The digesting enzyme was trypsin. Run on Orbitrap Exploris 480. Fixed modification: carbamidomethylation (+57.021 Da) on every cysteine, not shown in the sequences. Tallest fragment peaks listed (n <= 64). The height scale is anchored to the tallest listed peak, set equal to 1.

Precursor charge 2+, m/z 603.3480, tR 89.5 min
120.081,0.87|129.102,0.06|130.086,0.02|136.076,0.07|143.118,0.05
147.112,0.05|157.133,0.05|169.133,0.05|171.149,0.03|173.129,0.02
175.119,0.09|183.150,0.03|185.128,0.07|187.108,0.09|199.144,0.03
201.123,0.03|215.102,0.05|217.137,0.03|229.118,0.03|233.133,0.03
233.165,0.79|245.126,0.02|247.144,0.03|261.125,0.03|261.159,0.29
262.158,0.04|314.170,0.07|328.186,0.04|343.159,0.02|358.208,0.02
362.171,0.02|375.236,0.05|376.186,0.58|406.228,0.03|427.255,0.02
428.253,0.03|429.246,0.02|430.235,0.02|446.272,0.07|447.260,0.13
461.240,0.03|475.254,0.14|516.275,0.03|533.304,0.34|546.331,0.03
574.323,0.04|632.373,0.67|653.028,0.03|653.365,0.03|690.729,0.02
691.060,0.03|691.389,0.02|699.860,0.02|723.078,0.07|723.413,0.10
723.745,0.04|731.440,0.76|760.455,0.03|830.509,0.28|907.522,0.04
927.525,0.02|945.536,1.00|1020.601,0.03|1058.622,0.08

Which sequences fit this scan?
FLDVVVSALSR [99%]

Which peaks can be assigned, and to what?
175.119	y(1)
375.236	y(3)
446.272	y(4)
533.304	y(5)
632.373	y(6)
731.440	y(7)
830.509	y(8)
945.536	y(9)
1058.622	y(10)
261.159	b(2)
376.186	b(3)
475.254	b(4)
574.323	b(5)
245.126	y(2)-NH3
358.208	y(3)-NH3
429.246	y(4)-NH3
516.275	y(5)-NH3
927.525	y(9)-H2O
233.165	a(2)
447.260	a(4)
546.331	a(5)
171.149	int. VV-CO
173.129	int. LS-CO
187.108	int. VS
199.144	int. VV
201.123	int. LS
215.102	int. DV
229.118	int. LD
314.170	int. DVV
328.186	int. LDV
427.255	int. LDVV
120.081	Imm-F
Apparently also in the isolation window: LALFQILTASK (2+), giving y(1) 147.112, b(2) 185.128, y(4) 406.228, y(7) 760.455, y(8) 907.522, y(9) 1020.601